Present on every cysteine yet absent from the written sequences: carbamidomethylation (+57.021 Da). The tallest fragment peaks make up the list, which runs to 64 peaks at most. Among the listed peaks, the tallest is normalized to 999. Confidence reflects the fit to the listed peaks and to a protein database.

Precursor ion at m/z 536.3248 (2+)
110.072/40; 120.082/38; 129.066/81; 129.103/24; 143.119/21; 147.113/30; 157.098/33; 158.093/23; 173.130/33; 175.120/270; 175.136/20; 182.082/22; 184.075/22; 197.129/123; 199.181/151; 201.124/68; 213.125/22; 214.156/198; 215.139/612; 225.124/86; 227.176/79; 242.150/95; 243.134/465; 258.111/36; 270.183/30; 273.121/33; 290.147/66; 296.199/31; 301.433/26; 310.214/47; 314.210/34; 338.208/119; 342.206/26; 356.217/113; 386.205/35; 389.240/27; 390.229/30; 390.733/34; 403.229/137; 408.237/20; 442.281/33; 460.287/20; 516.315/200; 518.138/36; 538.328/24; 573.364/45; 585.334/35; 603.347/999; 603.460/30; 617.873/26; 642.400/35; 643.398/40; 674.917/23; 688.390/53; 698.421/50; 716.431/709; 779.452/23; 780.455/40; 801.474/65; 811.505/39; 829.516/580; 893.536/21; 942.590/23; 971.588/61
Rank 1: ELLLSLLDR
How sure: 99%
Competing matches: nothing close
Molecular formula: C48H86N12O15
Mass error: +1.4 ppm
Bond coverage: 7 of 8
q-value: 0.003
Protein match: Collagen alpha-6(VI) chain isoform X1 (LOC100535278, A0AC58H351)
Organism: Danio rerio
Precursor neutral mass: 1070.635 Da
Fragment assignments:
110.072/40 [none]; 120.082/38 [none]; 129.066/81 [none]; 129.103/24 [none]; 143.119/21 [none]; 147.113/30 [none]; 157.098/33 [none]; 158.093/23 [y1-17]; 173.130/33 [internal LS-28]; 175.120/270 [y1]; 175.136/20 [none]; 182.082/22 [none]; 184.075/22 [none]; 197.129/123 [none]; 199.181/151 [internal LL-28]; 201.124/68 [internal LS]; 213.125/22 [none]; 214.156/198 [none]; 215.139/612 [a2]; 225.124/86 [b2-18]; 227.176/79 [internal LL]; 242.150/95 [none]; 243.134/465 [b2]; 258.111/36 [none]; 270.183/30 [none]; 273.121/33 [y2-17]; 290.147/66 [y2]; 296.199/31 [internal LLS-18]; 301.433/26 [none]; 310.214/47 [none]; 314.210/34 [internal LLS]; 338.208/119 [b3-18]; 342.206/26 [internal LLD]; 356.217/113 [b3]; 386.205/35 [y3-17]; 389.240/27 [none]; 390.229/30 [none]; 390.733/34 [none]; 403.229/137 [y3]; 408.237/20 [none]; 442.281/33 [none]; 460.287/20 [none]; 516.315/200 [y4]; 518.138/36 [none]; 538.328/24 [b5-18]; 573.364/45 [none]; 585.334/35 [y5-18]; 603.347/999 [y5]; 603.460/30 [none]; 617.873/26 [none]; 642.400/35 [none]; 643.398/40 [none]; 674.917/23 [none]; 688.390/53 [none]; 698.421/50 [y6-18]; 716.431/709 [y6]; 779.452/23 [none]; 780.455/40 [none]; 801.474/65 [none]; 811.505/39 [y7-18]; 829.516/580 [y7]; 893.536/21 [none]; 942.590/23 [none]; 971.588/61 [none]

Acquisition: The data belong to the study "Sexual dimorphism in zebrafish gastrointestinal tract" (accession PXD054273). Sample: Danio rerio. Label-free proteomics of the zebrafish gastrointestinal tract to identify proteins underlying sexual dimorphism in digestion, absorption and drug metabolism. Conditions of this sample: material: gastrointestinal tract. Digestion protease: trypsin. Data were collected with HCD fragmentation on Q Exactive HF.